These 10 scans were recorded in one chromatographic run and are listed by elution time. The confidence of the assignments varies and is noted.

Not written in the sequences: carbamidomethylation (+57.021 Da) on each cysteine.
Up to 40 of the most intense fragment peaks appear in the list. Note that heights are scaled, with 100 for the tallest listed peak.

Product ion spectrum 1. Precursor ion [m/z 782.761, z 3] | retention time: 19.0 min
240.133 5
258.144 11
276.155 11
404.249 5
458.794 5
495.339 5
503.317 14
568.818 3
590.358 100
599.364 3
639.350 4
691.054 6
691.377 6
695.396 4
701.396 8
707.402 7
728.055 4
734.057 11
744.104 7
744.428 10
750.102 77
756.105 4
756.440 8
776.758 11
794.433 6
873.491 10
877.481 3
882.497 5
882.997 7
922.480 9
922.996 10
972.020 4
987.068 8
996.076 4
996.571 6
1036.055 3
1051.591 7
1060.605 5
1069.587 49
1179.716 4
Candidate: LKPRPPARPPS(+79.97)PPKEDVKEK
Certainty: 85%
PTMs: phosphorylation on S11
Formula: C102H173N30O31P
Measured neutral mass: 2345.261 Da
Ions assigned:
mz,ion
258.144,y2-H2O
276.155,y2
404.249,y3
458.794,b8^2
495.339,b4
503.317,y4
590.358,b11-H3PO4^2
639.350,b11^2
750.102,p-H3PO4^3
776.758,p-H2O^3
873.491,b16-H3PO4^2
877.481,y16-H3PO4^2
922.480,b16^2
972.020,b17^2
987.068,b18-H3PO4^2
1036.055,b18^2
1069.587,y9
1179.716,b11-H3PO4

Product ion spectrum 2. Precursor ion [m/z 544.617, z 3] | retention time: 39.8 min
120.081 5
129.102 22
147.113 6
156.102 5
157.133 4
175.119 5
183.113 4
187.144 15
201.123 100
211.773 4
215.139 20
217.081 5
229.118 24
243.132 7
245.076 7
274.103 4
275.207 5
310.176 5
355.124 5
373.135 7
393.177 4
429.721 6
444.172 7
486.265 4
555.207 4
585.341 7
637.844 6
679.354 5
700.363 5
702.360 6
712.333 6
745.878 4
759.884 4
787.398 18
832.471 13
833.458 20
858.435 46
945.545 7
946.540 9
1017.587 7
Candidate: IEDEQALGMQ(+0.98)LQKK
Certainty: 45%
Alternative assignments: IEDEQALGMQLQ(+0.98)KK (prob. 45%)
Same sequence; the site is what is uncertain.
Measured neutral mass: 1630.829 Da
Ions assigned for the leading candidate:
mz,ion
129.102,y1-H2O
147.113,y1
215.139,a2
243.132,b2
275.207,y2
637.844,y11^2
759.884,y13^2
833.458,y7
946.540,y8
1017.587,y9

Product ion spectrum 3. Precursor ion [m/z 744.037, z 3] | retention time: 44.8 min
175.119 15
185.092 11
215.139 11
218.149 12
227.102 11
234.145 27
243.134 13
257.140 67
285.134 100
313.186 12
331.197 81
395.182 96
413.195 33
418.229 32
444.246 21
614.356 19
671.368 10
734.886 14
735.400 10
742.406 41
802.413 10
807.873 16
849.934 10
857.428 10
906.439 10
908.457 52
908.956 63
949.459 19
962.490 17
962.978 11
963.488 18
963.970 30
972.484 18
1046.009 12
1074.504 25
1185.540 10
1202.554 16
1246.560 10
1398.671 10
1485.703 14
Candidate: HFQPEVQWYRN(+0.98)GAPVSPSK via the M+2 peak
Certainty: 85%
PTMs: deamidation on N11
Formula: C102H146N28O29
Measured neutral mass: 2229.089 Da (M+2 peak)
Ions assigned:
mz,ion
185.092,internal SP
227.102,internal PE
234.145,y2
257.140,a2
285.134,b2
313.186,y3-H2O
331.197,y3
395.182,b3-H2O
413.195,b3
418.229,y4
614.356,y6
742.406,y8
807.873,b13^2
857.428,y9
908.457,y16^2
908.956,y16^2 M+1
949.459,b16^2
963.488,y17-H2O^2
963.970,y17-NH3^2
972.484,y17^2
1046.009,y18^2

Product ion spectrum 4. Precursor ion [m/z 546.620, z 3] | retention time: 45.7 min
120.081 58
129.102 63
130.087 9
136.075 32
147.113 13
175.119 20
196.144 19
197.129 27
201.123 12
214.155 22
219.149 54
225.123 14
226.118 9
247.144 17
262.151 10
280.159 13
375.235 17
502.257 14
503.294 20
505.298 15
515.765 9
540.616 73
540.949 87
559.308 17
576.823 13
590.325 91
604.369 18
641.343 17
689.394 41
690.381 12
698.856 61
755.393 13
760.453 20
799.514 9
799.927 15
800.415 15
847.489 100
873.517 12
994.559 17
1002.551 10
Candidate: QLDEKEALVSQLSR with a sodium ion in place of a proton (+21.982 Da) (unlocalised)
Certainty: 90%
Measured neutral mass: 1636.838 Da
Ions assigned:
mz,ion
175.119,y1
201.123,internal LS
214.155,a2
225.123,b2-NH3
262.151,y2
375.235,y3
503.294,y4
515.765,b9-H2O^2
540.616,p-H2O^3
540.949,p-NH3^3
576.823,y10^2
590.325,y5
641.343,y11^2
689.394,y6
698.856,y12^2
755.393,y13^2
873.517,y8

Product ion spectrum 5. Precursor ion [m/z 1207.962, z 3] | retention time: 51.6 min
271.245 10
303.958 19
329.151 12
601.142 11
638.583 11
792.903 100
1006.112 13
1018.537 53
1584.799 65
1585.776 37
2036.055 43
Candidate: RDYLLRPASMFYAFAGLCLIVSVEVMRQ(+0.98)SVK via the M+1 peak
Certainty: 30%
Alternative assignments: RDYLLRPASMFYAFAGLCLIVSVEVMRQSVK via the M+2 peak (prob. 25%)
Deamidation and a 13C precursor both add about 1 Da.
Measured neutral mass: 3620.864 Da (M+1 peak)
Ions assigned for the leading candidate:
mz,ion
792.903,b13^2
1584.799,b13

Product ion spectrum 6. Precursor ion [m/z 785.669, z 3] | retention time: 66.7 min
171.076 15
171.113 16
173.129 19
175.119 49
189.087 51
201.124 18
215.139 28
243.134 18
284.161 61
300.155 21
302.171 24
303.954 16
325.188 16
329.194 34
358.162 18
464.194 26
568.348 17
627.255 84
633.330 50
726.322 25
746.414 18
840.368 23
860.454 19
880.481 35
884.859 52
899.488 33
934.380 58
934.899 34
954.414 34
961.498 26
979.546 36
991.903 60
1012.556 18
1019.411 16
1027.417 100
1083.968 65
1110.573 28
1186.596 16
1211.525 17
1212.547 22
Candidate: TSLADVCFVEEQNNVYCER with a sodium ion in place of a proton (+21.982 Da); the site is not settled
Certainty: 90%
Measured neutral mass: 2353.985 Da
Ions assigned:
mz,ion
171.076,b2-H2O
173.129,internal SL-CO
175.119,y1
189.087,b2
201.124,internal SL
284.161,b3-H2O
300.155,internal LAD
302.171,b3
464.194,y3
627.255,y4
726.322,y5
840.368,y6
884.859,y13^2
934.380,y14^2
954.414,y7
991.903,y15^2
1027.417,y16^2
1083.968,y17^2
1211.525,y9

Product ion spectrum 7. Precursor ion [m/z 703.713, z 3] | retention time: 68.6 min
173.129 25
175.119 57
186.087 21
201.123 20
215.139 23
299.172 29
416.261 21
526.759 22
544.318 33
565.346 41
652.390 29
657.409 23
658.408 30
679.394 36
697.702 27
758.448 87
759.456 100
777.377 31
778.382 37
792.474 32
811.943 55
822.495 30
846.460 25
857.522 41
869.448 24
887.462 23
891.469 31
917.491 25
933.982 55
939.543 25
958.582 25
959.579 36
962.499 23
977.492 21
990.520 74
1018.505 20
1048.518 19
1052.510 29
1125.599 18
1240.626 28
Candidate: KLEDLRSEWEAVNHLLR via the M+1 peak
Certainty: 90%
PTMs: none
Formula: C93H150N28O28
Measured neutral mass: 2108.117 Da (M+1 peak)
Ions assigned:
mz,ion
175.119,y1
652.390,y5
697.702,p-NH3^3
777.377,b13-NH3^2
811.943,y13^2
822.495,y7
933.982,y15^2
990.520,y16^2

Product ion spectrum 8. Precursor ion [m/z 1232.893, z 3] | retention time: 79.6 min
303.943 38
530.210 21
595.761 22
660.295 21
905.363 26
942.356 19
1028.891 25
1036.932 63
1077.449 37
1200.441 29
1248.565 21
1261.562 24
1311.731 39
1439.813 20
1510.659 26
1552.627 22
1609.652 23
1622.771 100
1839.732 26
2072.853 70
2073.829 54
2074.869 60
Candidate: RGCAVDMDTALATFIPHDNGPAAIEECCNWFR via the M+2 peak
Certainty: 50%
Alternative assignments: RGCAVDMDTALATFIPHDN(+0.98)GPAAIEECCNWFR via the M+1 peak (prob. 5%)
Deamidation and a 13C precursor both add about 1 Da.
Measured neutral mass: 3695.657 Da (M+2 peak)
Ions assigned for the leading candidate:
mz,ion
530.210,b10-H2O^2
595.761,b11^2
905.363,b8
942.356,y6
1036.932,y17^2
1077.449,b10
1200.441,y8
1261.562,b12
1552.627,y12
1609.652,y13
1622.771,b15
2072.853,y17

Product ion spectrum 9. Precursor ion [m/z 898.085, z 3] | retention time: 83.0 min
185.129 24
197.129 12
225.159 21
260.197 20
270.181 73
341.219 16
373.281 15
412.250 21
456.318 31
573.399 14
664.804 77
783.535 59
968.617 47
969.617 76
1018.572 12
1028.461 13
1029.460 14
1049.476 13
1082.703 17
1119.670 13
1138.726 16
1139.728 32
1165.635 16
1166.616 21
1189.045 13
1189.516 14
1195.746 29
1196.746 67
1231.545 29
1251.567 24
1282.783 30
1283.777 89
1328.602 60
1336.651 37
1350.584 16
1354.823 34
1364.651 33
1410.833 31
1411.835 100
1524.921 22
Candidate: unknown
Measured neutral mass: 2691.233 Da

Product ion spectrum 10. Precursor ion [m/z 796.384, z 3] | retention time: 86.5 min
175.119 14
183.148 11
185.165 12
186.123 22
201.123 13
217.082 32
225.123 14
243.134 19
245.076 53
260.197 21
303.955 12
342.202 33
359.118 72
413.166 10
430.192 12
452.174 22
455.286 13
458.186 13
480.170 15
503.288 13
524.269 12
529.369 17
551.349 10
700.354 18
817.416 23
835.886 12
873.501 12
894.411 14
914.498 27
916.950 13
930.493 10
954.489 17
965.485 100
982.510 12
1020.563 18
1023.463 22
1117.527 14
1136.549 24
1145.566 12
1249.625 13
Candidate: DENVPPTVEFGPEYFDGLVIK and a sodium ion in place of a proton (+21.982 Da), position not fixed by the fragments
Certainty: 40%
Measured neutral mass: 2386.130 Da
Ions assigned:
mz,ion
201.123,internal TV
217.082,a2
245.076,b2
260.197,y2
359.118,b3
430.192,a4
458.186,b4
524.269,internal PPTVE
529.369,y5
916.950,y16^2
965.485,y17^2
1136.549,y20^2

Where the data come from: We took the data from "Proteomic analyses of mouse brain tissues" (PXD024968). Sample origin: Mus musculus. Protein cleavage by trypsin. Data were collected with HCD fragmentation on Q Exactive HF.